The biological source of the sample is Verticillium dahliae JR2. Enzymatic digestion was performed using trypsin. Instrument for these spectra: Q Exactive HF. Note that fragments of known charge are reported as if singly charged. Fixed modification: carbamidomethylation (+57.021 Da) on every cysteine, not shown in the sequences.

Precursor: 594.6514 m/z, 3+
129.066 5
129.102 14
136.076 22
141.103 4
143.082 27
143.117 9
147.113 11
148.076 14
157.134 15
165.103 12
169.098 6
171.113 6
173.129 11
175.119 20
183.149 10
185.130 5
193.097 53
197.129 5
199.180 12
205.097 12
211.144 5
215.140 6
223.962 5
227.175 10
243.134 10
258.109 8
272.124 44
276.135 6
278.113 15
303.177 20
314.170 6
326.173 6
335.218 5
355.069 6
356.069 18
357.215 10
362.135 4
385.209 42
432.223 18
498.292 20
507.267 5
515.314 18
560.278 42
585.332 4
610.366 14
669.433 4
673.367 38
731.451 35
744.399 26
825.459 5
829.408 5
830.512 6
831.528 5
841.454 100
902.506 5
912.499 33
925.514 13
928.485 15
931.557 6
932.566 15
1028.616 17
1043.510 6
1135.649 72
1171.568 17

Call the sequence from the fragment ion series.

In neutral form, the 3+ precursor at m/z 594.6514 has a mass of 1780.932 Da.

In the y series, reading runs from the C-terminus and begins at water plus a proton (19.018):
y1 175.119: +156.101 = R
y2 303.177: +128.058 = Q
y3 432.223: +129.046 = E
y4 560.278: +128.055 = Q
y5 673.367: +113.089 = L/I
y6 744.399: +71.032 = A
y7 841.454: +97.055 = P
y8 928.485: +87.031 = S
y9 1043.510: +115.025 = D
y ion 1171.568: +128.058 = possibly Q, or A + G
From the end of the y ladder to the whole peptide (MH+): 610.37 = residues left unassigned

The b series is read from the N-terminus and starts from a proton (1.007):
b2 143.082: +142.075 = maybe A + A
b3 272.124: +129.042 = E
b4 385.209: +113.085 = L/I
b5 498.292: +113.083 = L/I

The complement of y 1171.568 lies 113.09 from b 498.292: L/I

These steps get as far as [142.075]ELLL[128.058]DSPALQEQR, leaving the gaps open. I and L are not distinguished.

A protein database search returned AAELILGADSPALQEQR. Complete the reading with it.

Gap 142.075 -> AA (142.074)
Gap 128.058 -> GA (128.059)
Total: 1780.932 Da calculated, 1780.932 Da from the precursor.

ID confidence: 99%
Explained peaks:
- y7, 841.454
- b3, 272.124
- y4, 560.278
- b4, 385.209
- y5, 673.367
- b2, 143.082
- y6, 744.399
- y2, 303.177
- b5, 498.292
- y1, 175.119
- y3, 432.223
- y11, 1171.568
- y8, 928.485
- AL-CO internal, 157.134
- LI-CO internal, 199.180
- EL internal, 243.134
- a4, 357.215
- LI internal, 227.175
- LG-CO internal, 143.117
- QE internal, 258.109
- PA internal, 169.098
- AEL internal, 314.170
- y9, 1043.510
- LG internal, 171.113
- EL-CO internal, 215.140
- GA internal, 129.066
- AL internal, 185.130
- PA-CO internal, 141.103